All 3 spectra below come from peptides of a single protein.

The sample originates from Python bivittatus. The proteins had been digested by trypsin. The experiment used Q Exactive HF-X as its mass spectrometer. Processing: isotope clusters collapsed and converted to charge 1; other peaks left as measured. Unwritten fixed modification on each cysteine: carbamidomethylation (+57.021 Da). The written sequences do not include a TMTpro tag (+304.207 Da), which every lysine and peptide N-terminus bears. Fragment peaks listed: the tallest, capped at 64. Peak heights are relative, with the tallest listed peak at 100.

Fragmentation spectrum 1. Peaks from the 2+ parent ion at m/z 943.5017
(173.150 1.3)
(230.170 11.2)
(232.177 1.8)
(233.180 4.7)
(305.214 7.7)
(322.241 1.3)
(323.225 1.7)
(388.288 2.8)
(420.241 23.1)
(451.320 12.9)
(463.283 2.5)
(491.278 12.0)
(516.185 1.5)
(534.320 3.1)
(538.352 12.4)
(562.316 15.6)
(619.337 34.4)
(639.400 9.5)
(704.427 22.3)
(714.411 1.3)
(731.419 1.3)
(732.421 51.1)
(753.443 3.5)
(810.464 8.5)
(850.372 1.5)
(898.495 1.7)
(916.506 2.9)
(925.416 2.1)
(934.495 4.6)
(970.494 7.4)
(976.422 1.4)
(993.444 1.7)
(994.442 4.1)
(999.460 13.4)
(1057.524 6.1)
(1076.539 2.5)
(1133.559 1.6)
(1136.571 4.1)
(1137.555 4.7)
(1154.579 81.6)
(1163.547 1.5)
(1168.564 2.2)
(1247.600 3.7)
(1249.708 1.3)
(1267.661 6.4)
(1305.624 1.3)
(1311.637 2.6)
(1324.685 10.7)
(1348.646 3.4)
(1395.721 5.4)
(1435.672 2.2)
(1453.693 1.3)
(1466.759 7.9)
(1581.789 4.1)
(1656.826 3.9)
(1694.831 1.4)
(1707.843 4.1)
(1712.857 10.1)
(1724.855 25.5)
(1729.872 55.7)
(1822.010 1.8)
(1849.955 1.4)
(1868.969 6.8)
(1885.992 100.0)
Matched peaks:
- y1, 451.320
- y2, 538.352
- y3, 639.400
- y4, 753.443
- y5, 810.464
- y6, 970.494
- y7, 1057.524
- y8, 1154.579
- y9, 1267.661
- y10, 1324.685
- y11, 1395.721
- y12, 1466.759
- b1, 420.241
- b2, 491.278
- b3, 562.316
- b4, 619.337
- b5, 732.421
- b7, 916.506
- b8, 1076.539
- b9, 1133.559
- b10, 1247.600
- b11, 1348.646
- b12, 1435.672
- y8-H2O, 1136.571
- y8-NH3, 1137.555
- b5-H2O, 714.411
- b7-H2O, 898.495
- a2, 463.283
- a3, 534.320
- a5, 704.427
- prec-H2O++, 934.495
- prec, 1885.992
- int PSCGN, 516.185
- cleaved tag, 305.214
Candidate: DAAGLPSCGNTSK
Confidence: 99%

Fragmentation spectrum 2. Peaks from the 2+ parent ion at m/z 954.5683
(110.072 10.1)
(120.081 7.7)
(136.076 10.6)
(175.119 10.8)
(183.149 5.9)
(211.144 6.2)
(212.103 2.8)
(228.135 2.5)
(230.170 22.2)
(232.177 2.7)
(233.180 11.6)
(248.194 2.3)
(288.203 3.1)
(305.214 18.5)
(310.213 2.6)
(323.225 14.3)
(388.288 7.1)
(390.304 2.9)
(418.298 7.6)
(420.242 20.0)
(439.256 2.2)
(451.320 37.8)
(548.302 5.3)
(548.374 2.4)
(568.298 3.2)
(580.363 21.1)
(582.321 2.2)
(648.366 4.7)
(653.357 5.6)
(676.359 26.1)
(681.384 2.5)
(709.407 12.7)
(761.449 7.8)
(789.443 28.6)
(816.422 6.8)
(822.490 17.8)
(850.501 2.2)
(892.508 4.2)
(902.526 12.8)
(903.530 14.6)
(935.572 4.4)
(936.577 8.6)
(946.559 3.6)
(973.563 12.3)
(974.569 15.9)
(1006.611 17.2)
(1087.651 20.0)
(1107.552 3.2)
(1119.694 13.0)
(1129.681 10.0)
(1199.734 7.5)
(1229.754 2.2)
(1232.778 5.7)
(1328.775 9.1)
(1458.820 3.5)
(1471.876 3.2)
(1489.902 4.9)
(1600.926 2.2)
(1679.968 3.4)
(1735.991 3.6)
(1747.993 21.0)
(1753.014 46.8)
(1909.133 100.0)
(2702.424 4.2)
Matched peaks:
- y1, 451.320
- y2, 580.363
- y3, 709.407
- y4, 822.490
- y5, 935.572
- y6, 1006.611
- y7, 1119.694
- y8, 1232.778
- b1, 420.242
- b2, 548.302
- b3, 676.359
- b4, 789.443
- b5, 902.526
- b6, 973.563
- b8, 1199.734
- b9, 1328.775
- y10-NH3, 1471.876
- a3, 648.366
- a4, 761.449
- cleaved tag, 305.214
- b5 M+1, 903.530
Candidate: DQQIIALLEEK
Confidence: 99%

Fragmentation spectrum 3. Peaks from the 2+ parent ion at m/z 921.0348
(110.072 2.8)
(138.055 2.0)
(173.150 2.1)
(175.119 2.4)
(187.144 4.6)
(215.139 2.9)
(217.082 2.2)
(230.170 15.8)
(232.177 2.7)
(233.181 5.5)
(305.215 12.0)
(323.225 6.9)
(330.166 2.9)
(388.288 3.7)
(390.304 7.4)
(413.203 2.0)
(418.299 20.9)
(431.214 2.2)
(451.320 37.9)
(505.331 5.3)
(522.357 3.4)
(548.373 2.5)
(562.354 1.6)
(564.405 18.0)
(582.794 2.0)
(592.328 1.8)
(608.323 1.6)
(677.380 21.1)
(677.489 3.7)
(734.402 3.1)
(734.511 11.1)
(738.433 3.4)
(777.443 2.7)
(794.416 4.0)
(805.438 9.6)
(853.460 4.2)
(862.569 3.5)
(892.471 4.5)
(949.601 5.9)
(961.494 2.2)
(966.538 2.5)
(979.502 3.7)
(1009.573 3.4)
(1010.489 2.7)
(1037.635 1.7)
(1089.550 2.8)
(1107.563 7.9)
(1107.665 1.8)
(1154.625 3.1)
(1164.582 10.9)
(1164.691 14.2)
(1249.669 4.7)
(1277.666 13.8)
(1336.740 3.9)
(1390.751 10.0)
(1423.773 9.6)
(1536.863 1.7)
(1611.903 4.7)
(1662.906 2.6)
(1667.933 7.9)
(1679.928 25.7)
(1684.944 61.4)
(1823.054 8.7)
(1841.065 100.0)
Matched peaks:
- y1, 451.320
- y2, 564.405
- y3, 677.489
- y4, 734.511
- y5, 862.569
- y6, 949.601
- y8, 1107.665
- y9, 1164.691
- y11, 1336.740
- y12, 1423.773
- b1, 418.299
- b2, 505.331
- b3, 562.354
- b4, 677.380
- b5, 734.402
- b6, 805.438
- b7, 892.471
- b8, 979.502
- b9, 1107.563
- b10, 1164.582
- b11, 1277.666
- b12, 1390.751
- b8-H2O, 961.494
- b9-H2O, 1089.550
- a1, 390.304
- a6, 777.443
- a11, 1249.669
- prec, 1841.065
- cleaved tag, 305.215
Candidate: LSGDGASSQGILK
Confidence: 99%

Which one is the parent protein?
A-kinase anchor protein 13 isoform X1 (AKAP13, A0A9F5IUF1).